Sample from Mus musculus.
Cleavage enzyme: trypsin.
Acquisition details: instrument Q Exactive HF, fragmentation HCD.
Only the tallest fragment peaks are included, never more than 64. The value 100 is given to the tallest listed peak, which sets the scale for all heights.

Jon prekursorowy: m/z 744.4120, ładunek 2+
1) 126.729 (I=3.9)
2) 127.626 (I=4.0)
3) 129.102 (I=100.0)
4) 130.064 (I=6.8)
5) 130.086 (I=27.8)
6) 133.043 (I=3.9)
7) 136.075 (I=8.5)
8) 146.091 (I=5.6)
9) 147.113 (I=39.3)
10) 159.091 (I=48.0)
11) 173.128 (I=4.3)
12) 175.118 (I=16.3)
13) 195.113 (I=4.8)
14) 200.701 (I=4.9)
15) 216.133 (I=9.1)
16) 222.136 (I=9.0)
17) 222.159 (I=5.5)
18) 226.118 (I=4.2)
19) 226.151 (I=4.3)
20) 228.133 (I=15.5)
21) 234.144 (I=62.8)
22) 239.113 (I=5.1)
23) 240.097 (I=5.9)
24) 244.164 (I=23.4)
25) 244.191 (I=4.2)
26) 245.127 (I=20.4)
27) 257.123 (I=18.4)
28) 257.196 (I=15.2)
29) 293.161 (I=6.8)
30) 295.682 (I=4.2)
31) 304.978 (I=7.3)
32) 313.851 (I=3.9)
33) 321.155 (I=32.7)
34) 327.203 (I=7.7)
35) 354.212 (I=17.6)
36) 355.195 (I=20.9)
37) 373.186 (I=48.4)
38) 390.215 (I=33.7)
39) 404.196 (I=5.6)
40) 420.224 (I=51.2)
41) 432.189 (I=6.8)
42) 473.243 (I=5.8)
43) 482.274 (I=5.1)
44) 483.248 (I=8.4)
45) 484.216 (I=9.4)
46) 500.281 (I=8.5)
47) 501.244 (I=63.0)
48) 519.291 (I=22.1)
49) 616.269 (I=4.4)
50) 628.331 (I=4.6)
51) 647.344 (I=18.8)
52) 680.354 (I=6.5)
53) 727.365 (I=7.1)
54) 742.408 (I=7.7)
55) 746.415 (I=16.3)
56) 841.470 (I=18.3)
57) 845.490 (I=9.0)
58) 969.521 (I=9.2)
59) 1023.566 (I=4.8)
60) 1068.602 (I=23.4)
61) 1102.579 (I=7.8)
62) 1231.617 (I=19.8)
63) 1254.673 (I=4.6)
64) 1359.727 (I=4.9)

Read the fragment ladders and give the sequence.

Converting the precursor at m/z 744.4120 (2+) to neutral mass gives 1486.809 Da.

The y ladder begins at 19.018 (water plus a proton) and is read from the C-terminus:
y1 147.113: +128.095 = K
y2 234.144: +87.031 = S
y3 420.224: +186.080 = W
y4 519.291: +99.067 = V
y5 647.344: +128.053 = Q
y6 746.415: +99.071 = V
y7 845.490: +99.075 = V
y9 1102.579: +257.089 = a gap, perhaps C(+57.02) + P, or E + Q
y10 1231.617: +129.038 = E
y11 1359.727: +128.110 = K
From the final y ion to the full peptide (MH+): 128.09 = K

b series, N-terminal residue first, counted from a proton (1.007):
b2 257.196: +256.189 = maybe K + K
b 742.408: +485.212 = an unresolved gap
b 841.470: +99.062 = V
b 969.521: +128.051 = Q
b 1068.602: +99.081 = V
b 1254.673: +186.071 = W
Last b ion to whole peptide (MH+, less water): 215.13 = a gap, perhaps K + S

Result: KKE{257.089}VVQVWSK, incomplete where a mass is shown.

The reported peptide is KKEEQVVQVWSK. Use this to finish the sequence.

257.089: EQ, 257.101 by calculation
The peptide's calculated mass is 1486.814 Da.

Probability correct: 99%
Interpreted peaks: y1 = 147.113; y2 = 234.144; y3 = 420.224; y4 = 519.291; y5 = 647.344; y6 = 746.415; y7 = 845.490; y9 = 1102.579; y10 = 1231.617; y11 = 1359.727; y11^2 = 680.354; b2 = 257.196; b6 = 742.408; b7 = 841.470; b8 = 969.521; b9 = 1068.602; b10 = 1254.673; y1-18 = 129.102; y1-17 = 130.086; y2-18 = 216.133; int QV = 228.133; int QVV = 327.203; int VWS = 373.186; int QVWS = 501.244; immonium W = 159.091